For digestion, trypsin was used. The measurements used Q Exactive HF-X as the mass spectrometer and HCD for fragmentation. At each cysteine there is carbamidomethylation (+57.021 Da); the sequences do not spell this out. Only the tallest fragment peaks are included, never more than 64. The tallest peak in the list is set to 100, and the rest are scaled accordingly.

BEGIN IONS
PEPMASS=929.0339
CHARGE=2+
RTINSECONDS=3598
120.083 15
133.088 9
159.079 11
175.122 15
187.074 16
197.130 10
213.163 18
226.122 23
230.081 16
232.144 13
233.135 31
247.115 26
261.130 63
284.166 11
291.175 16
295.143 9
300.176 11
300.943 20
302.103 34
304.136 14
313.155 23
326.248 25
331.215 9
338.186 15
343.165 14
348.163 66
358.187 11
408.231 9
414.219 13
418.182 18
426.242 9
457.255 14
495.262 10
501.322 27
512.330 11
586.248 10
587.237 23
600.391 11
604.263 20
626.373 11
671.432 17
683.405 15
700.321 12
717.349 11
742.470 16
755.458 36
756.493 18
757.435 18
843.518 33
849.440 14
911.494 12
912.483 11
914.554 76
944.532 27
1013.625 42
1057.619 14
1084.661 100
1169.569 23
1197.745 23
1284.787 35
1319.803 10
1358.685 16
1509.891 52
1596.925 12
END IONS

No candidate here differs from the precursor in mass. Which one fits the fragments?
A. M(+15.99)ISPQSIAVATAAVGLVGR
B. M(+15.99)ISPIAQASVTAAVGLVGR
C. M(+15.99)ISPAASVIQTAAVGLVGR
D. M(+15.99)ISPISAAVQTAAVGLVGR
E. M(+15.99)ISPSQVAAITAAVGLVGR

It's A: M(+15.99)ISPQSIAVATAAVGLVGR.

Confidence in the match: 99%
Peak identities:
y_1	175.122
b_2-CH4SO	197.130
int(LV)	213.163
int(PQ)	226.122
y_2	232.144
a_2	233.135
b_2	261.130
b_3-CH4SO	284.166
int(SPQ-H2O)	295.143
int(SPQ)	313.155
y_3	331.215
b_3	348.163
int(ISPQ)	426.242
y_5	501.322
y_6	600.391
y_7	671.432
y_8	742.470
y_16^2+	755.458
y_9	843.518
y_10	914.554
y_11	1013.625
y_12	1084.661
y_13	1197.745
y_14	1284.787
y_16	1509.891
y_17	1596.925